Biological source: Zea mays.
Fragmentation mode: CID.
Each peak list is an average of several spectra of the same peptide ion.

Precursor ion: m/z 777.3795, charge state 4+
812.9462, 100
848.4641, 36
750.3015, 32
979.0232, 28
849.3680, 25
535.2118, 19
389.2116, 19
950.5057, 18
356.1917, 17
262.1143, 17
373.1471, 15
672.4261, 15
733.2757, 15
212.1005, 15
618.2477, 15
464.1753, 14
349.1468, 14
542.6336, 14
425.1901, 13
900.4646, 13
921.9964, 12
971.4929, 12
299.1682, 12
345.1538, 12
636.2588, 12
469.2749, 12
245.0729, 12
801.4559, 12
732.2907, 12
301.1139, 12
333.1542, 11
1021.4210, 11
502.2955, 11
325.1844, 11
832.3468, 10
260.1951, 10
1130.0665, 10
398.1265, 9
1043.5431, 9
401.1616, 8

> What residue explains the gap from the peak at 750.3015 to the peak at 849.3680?
The interval measures 99.0665 and matches valine (V), residue mass 99.0684.

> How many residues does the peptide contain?
Number of residues: 29.

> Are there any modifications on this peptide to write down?
No modification to report.

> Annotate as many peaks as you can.
internal-PN = 212.1005, internal-DE = 245.0729, y2 = 260.1951, internal-GGF = 262.1143, internal-GQD = 301.1139, internal-PNI = 325.1844, internal-GGFA = 333.1542, b3 = 349.1468, internal-NIQ = 356.1917, internal-VGDE = 401.1616, b4 = 464.1753, b5 = 535.2118, b6-H2O = 618.2477, b6 = 636.2588, y6 = 672.4261, b7-H2O = 732.2907, b7-NH3 = 733.2757, b7 = 750.3015, y14++ = 812.9462, b8-NH3 = 832.3468, y15++ = 848.4641, b8 = 849.3680, y16++ = 921.9964, y17++ = 950.5057, y18++ = 979.0232, b10 = 1021.4210, y19++ = 1043.5431

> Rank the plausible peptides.
YGQDATNVGDEGGFAPNIQENKEGLELLK, 0.99

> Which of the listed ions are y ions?
y2, y6, y14, y15, y16, y17, y18 and y19.

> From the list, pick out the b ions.
b3, b4, b5, b6, b7, b8 and b10.